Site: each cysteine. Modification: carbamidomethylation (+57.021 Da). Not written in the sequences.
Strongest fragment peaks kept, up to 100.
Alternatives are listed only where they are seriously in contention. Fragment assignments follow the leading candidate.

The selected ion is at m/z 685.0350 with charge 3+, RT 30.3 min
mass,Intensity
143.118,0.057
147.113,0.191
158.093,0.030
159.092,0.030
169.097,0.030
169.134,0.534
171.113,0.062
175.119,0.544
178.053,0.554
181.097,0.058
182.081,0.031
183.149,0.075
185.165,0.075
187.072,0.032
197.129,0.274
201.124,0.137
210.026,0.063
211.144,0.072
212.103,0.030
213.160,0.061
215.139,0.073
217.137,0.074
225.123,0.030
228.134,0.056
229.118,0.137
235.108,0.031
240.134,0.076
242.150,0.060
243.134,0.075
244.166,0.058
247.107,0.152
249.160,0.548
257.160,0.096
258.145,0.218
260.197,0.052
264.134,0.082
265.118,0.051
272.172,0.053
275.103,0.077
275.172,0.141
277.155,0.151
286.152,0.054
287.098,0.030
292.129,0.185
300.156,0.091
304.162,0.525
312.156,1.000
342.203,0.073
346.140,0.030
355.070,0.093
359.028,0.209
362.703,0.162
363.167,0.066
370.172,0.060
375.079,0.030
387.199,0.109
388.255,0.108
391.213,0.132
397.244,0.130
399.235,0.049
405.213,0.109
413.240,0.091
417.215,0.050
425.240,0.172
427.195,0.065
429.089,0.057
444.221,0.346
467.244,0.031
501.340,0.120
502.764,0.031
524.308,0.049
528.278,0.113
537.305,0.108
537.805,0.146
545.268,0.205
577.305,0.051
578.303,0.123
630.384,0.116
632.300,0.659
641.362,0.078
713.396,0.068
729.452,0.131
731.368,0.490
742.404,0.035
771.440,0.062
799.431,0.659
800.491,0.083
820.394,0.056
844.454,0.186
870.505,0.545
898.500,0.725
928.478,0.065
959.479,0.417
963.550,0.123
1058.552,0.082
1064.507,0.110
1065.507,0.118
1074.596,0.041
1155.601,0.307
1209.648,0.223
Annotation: 175.119 is y1, 387.199 is y3, 444.221 is y4, 545.268 is y5, 632.300 is y6, 731.368 is y7, 844.454 is y8, 959.479 is y9, 1058.552 is y10, 1155.601 is y11, 578.303 is y11²⁺, 399.235 is b3, 528.278 is b4, 641.362 is b5, 742.404 is b6, 799.431 is b7, 898.500 is b8, 1209.648 is b11, 158.093 is y1-NH3, 370.172 is y3-NH3, 427.195 is y4-NH3, 264.134 is y5-H2O²⁺, 362.703 is b6-H2O²⁺, 391.213 is b7-H2O²⁺, 771.440 is a7, 870.505 is a8, 240.134 is int TGV-H2O, 258.145 is int TGV, 312.156 is int PVD, 425.240 is int PVDI, 524.308 is int PVDIV
Best hit: RIEELTGVPVDIVSTGPDR
Reliability: confident, 99%
Elemental formula: C88H149N25O31; Error: -1.0 ppm; Bonds covered: 15 of 18; Protein's organism: Vibrio anguillarum; Neutral mass: 2052.083 Da

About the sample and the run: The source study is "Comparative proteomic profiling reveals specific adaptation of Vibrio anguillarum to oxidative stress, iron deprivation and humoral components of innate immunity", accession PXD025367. Organism of origin: Vibrio anguillarum. Protein cleavage by trypsin. Fragmentation was carried out by HCD, with Q Exactive as the instrument.